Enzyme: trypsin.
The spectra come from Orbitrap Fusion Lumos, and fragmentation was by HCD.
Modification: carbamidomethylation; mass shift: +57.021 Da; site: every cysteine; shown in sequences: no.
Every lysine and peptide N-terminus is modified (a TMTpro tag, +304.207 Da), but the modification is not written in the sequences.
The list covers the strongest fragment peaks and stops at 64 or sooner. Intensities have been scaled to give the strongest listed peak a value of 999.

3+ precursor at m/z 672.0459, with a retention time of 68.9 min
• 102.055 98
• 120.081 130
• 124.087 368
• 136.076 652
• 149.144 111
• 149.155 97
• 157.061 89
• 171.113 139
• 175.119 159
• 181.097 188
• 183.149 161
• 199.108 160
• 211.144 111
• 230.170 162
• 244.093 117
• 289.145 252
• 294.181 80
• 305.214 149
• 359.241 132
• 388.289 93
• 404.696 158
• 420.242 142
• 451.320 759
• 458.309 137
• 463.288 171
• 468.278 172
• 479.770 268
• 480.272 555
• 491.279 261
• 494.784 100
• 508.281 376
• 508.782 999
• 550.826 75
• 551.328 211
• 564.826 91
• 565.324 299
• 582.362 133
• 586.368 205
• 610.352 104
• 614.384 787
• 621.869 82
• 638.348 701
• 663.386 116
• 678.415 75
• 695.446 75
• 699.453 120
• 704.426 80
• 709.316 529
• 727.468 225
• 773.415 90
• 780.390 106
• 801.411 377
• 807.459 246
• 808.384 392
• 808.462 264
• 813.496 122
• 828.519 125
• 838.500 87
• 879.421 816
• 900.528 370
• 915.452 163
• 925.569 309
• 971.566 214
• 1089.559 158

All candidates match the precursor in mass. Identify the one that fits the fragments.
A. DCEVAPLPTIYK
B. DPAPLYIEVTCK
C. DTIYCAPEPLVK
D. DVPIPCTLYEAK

A fits best. b and y ions matched to peaks: 11 for A, 2 for B, 2 for C and 2 for D.

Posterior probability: 99%
Peak labels: 102.055 immonium E | 136.076 immonium Y | 305.214 intact tag | 420.242 b1 | 451.320 y1 | 463.288 y5^2 | 614.384 y2 | 709.316 b3 | 727.468 y3 | 780.390 a4 | 808.384 b4 | 828.519 y4 | 879.421 b5 | 925.569 y5 | 1089.559 b7